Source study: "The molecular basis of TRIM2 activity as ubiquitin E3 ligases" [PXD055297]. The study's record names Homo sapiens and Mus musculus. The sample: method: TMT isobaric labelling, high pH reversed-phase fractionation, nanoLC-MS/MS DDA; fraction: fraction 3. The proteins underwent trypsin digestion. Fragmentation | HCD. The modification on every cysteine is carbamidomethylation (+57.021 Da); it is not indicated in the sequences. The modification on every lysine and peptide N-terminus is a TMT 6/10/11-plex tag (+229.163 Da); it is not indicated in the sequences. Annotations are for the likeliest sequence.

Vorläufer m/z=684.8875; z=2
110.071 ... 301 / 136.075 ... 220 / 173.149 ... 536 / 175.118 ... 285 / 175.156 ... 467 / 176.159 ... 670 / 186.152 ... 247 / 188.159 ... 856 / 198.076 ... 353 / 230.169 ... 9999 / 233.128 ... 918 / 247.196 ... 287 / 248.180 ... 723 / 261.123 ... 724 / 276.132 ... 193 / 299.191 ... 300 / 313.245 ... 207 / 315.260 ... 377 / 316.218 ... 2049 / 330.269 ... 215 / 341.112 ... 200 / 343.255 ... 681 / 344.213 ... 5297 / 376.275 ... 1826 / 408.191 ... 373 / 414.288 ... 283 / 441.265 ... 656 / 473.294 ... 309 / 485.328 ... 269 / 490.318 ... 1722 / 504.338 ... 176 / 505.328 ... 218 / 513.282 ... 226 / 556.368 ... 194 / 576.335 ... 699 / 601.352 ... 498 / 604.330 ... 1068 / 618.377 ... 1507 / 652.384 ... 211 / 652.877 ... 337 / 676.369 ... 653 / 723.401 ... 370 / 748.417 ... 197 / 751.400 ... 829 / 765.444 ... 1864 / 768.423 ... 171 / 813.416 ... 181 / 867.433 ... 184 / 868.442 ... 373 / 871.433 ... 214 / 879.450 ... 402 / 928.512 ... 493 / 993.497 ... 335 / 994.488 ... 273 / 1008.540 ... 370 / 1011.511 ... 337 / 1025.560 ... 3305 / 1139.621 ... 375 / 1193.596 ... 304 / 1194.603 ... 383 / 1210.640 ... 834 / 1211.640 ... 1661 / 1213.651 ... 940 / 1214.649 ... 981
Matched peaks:
376.275	y1
490.318	y2
618.377	y3
765.444	y4
928.512	y5
1025.560	y6
513.282	y6^2+
344.213	b1
441.265	b2
604.330	b3
751.400	b4
879.450	b5
993.497	b6
473.294	y2-NH3
601.352	y3-NH3
748.417	y4-NH3
1008.540	y6-NH3
316.218	a1
576.335	a3
723.401	a4
676.369	precursor-NH3^2+
233.128	PY-CO internal
261.123	PY internal
276.132	FQ internal
408.191	PYF internal
136.075	immonium Y
230.169	intact tag
ID: NPYFQNK, 0.99
Modified residues: only the fixed ones; Precursor mass error: +0.1 ppm; Explained intensity: 70%; Bond coverage: 6 of 6; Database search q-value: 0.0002; Precursor neutral mass: 1367.760 Da